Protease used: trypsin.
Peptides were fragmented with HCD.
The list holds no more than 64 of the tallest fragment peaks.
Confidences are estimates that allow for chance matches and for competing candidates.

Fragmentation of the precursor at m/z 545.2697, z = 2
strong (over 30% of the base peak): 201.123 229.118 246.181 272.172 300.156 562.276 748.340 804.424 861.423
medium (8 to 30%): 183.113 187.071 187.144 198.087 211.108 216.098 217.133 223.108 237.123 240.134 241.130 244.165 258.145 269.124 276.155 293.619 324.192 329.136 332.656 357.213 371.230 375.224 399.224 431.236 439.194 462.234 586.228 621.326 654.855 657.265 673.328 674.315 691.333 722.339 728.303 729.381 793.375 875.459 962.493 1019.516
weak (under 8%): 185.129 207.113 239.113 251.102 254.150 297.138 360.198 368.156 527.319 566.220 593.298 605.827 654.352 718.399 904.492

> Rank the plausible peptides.
EVLGEMANAR
Confidence: very strong

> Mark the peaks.
mz,ion
201.12,a_2
211.11,b_2-H2O
229.12,b_2
300.16,int LGE
324.19,b_3-H2O
360.20,y_3
371.23,a_4
399.22,b_4
431.24,y_4
562.28,y_5
748.34,y_7
861.42,y_8

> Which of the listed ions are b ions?
b2 and b4.

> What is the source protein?
Type III restriction enzyme, res subunit (CT1730, Q8KBQ4), residues 259 to 268.